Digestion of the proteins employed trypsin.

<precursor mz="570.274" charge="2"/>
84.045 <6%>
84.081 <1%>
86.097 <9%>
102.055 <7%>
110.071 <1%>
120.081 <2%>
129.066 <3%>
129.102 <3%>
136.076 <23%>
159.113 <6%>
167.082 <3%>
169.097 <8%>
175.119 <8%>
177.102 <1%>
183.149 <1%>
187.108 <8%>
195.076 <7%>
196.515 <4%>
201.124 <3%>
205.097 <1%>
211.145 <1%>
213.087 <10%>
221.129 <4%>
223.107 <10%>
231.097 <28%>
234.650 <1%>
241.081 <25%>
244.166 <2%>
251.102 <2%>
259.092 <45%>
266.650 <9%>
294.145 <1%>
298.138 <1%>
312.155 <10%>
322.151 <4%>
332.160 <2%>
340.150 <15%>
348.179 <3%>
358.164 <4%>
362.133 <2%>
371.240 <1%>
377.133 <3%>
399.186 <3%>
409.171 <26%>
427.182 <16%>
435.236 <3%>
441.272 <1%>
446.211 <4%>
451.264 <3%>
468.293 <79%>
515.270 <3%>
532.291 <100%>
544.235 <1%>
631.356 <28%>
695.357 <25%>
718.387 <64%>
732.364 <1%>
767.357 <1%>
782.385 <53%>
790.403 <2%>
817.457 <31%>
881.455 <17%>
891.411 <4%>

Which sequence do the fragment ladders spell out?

Taking the precursor at m/z 570.274 with its charge of 2+, we get a neutral mass of 1138.533 Da.

y-ion ladder, read starting at the C-terminus, from H2O plus a proton (19.018):
y1 175.119: +156.101 = R
y2 322.151: +147.032 = M(+15.99)
y3 435.236: +113.085 = L/I
y4 532.291: +97.055 = P
y5 695.357: +163.066 = Y
y6 782.385: +87.028 = S
y7 881.455: +99.070 = V
From the last y ion to the intact peptide (MH+): 258.09 = a mass that would fit E + E

b ions in order from the N-terminus, measured from a proton (1.007):
b2 259.092: +258.085 = a mass that would fit E + E
b3 358.164: +99.072 = V

So far the sequence reads [258.085 Da]VSYPLM[Oxidation]R, with masses in place of the unread parts. I and L are not distinguished.

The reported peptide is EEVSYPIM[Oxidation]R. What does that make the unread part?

EE accounts for the 258.085 gap (calc. 258.085).
Calculated mass 1138.533 Da; observed 1138.533 Da.

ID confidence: confident
Ions assigned:
84.045  immonium E-H2O
86.097  immonium L/I
102.055  a1
136.076  immonium Y
159.113  internal-VS-CO
169.097  internal-VS-H2O
175.119  y1
183.149  internal-PI-CO
187.108  internal-VS
211.145  internal-PI
223.107  internal-SY-CO
231.097  a2
234.650  y4-CH4SO 2+
241.081  b2-H2O
251.102  internal-SY
259.092  b2
266.650  y4 2+
322.151  y2
340.150  b3-H2O
348.179  y5 2+
358.164  b3
371.240  y3-CH4SO
427.182  b4-H2O
435.236  y3
468.293  y4-CH4SO
515.270  y4-NH3
532.291  y4
631.356  y5-CH4SO
695.357  y5
718.387  y6-CH4SO
782.385  y6
817.457  y7-CH4SO
881.455  y7